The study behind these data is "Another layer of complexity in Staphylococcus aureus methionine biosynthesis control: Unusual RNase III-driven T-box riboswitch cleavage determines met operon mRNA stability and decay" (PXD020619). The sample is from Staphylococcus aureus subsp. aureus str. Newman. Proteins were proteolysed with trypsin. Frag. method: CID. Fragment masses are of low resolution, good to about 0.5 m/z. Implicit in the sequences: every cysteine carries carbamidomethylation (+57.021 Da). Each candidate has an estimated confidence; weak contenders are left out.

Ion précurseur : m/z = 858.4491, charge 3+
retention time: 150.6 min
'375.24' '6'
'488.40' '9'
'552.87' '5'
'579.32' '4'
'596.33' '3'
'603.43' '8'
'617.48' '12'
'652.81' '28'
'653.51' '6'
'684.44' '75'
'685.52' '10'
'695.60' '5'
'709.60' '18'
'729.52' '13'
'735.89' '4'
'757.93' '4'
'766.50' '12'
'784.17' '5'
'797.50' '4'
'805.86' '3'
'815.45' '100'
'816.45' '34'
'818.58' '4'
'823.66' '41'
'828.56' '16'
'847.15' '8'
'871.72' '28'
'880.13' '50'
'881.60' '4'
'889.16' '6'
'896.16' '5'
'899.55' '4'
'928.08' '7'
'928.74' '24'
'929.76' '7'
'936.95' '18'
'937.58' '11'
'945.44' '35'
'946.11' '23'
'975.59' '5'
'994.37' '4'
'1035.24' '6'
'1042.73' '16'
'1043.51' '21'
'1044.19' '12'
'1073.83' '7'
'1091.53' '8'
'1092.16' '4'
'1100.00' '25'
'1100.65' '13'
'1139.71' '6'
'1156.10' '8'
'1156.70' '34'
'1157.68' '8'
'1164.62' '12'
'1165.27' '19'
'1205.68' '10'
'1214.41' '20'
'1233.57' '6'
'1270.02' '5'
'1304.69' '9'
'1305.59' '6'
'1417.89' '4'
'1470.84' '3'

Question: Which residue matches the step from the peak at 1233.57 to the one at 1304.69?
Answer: Between the peaks lies a gap of 71.12, matching alanine (A), for which the residue mass is 71.04.

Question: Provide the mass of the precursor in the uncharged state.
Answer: First m/z − 1.00728, then × 3: 2572.325 Da.

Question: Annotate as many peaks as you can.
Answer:
m/z 815.45: y7
m/z 684.44: y6
m/z 880.13: b16++
m/z 823.66: b15++
m/z 945.44: b17++
m/z 816.45: y7 isotope
m/z 1156.70: y10
m/z 652.81: b12++
m/z 1100.00: b20++
m/z 928.74: y8
m/z 1043.51: b19++
m/z 1214.41: b22++
m/z 709.60: b13++
m/z 828.56: b8
m/z 1042.73: y9
m/z 729.52: b7
m/z 766.50: b14++
m/z 617.48: b11++
m/z 1164.62: b21++
m/z 685.52: y6 isotope
m/z 488.40: y4
m/z 1304.69: b12
m/z 1091.53: b20-H2O++ or b20-NH3++
m/z 1157.68: y10 isotope
m/z 929.76: y8 isotope
m/z 1139.71: y10-NH3
m/z 1305.59: b12 isotope
m/z 1233.57: b11
m/z 375.24: y3
m/z 975.59: b9
m/z 552.87: b10++
m/z 1270.02: y11
m/z 1417.89: b13
m/z 994.37: b18++
m/z 797.50: y7-H2O

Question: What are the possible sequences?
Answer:
1) SGRDALEVFEEAINNIMPVLEVK 0.99